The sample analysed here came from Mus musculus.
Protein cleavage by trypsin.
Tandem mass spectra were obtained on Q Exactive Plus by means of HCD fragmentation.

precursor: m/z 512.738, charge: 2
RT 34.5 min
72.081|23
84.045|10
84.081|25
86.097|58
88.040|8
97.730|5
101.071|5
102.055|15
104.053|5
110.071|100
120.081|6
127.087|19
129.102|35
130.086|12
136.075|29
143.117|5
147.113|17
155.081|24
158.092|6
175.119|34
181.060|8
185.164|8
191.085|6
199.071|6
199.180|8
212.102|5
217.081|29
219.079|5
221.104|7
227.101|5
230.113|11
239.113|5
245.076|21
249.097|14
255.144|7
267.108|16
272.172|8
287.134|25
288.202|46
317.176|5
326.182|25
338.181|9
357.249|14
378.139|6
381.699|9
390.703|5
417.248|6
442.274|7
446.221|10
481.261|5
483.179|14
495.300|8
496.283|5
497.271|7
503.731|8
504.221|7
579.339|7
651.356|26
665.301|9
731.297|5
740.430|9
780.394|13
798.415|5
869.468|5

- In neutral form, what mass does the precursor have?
  1023.461 Da; that is (m/z − 1.00728) times 2.

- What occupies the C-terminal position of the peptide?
  Arginine (R)

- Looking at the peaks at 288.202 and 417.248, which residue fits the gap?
  The spacing comes out at 129.046. That corresponds to glutamate (E), residue mass 129.043.

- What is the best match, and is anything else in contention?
  DEEHPELR - very likely

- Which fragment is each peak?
  E-H2O immonium 84.045
L/I immonium 86.097
a1+ 88.040
E immonium 102.055
H immonium 110.071
y1-NH3+ 158.092
y1+ 175.119
a2+ 217.081
internal PE 227.101
internal EH-CO 239.113
b2+ 245.076
internal EH-H2O 249.097
internal EH 267.108
y2+ 288.202
y5-H2O++ 317.176
y5++ 326.182
y6-H2O++ 381.699
y6++ 390.703
y3+ 417.248
y7-H2O++ 446.221
y4-H2O+ 496.283
y4-NH3+ 497.271
precursor-H2O++ 503.731
precursor-NH3++ 504.221
y5+ 651.356
y6+ 780.394

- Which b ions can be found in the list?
  b2.

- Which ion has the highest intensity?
  m/z 110.071, ion H immonium, the immonium ion of histidine.

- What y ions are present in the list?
  y1, y2, y3, y5 and y6.